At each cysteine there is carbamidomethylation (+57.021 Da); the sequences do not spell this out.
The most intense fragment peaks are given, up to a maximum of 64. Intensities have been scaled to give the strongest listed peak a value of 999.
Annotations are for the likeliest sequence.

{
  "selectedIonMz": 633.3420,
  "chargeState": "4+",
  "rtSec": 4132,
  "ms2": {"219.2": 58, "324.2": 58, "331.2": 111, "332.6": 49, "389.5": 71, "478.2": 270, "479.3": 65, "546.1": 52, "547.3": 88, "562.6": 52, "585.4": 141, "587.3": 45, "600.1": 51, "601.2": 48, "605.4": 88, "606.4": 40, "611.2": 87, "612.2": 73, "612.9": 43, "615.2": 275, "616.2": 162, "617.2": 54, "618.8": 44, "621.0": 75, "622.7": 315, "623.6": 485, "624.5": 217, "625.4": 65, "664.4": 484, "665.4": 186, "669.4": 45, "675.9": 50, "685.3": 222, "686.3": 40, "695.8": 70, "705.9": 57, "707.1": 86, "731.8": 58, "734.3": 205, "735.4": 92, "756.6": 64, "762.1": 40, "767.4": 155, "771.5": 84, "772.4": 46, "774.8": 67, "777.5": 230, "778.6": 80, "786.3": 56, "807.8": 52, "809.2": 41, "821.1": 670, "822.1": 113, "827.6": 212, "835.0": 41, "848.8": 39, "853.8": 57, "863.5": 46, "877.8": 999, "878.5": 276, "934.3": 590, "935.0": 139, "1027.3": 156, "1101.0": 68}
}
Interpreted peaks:
* 331.2 = y3 +VGR
* 478.2 = y4 +F
* 664.4 = y5 +W
* 777.5 = y6 +I
* 611.2 = y15+++
* 585.4 = b5
* 707.1 = b12++
* 821.1 = b14++ +EV
* 877.8 = b15++ +L
* 934.3 = b16++ +I
* 1027.3 = b17++ +W
* 685.3 = b17+++
* 734.3 = b18+++ +F
* 767.4 = b19+++ +V
* 771.5 = b13++ or a7
* 479.3 = y4 isotope
* 665.4 = y5 isotope
* 778.6 = y6 isotope
Shortlist:
1. TVDRLDVVRQDDEVLIWFVGR 0.99
Mods: none | Monoisotopic mass: 2529.3340 Da | Precursor error: +1.9 ppm | Share of listed intensity explained: 53% | Backbone bonds with an ion: 9 of 20 | Species: Trypanosoma brucei | Residues the ladder does not order: T1-L5, V7-D12, E13-V14, G20-R21

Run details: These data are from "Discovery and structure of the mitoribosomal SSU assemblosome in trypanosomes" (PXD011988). The sample is from Trypanosoma brucei brucei TREU927. Conditions of this sample: strain: TREU927; material: affinity-purified mitoribosomal small subunit assembly intermediate. Protease used: trypsin. Acquisition was done on LTQ Orbitrap Elite. Expect fragment mass errors of up to 0.5 m/z.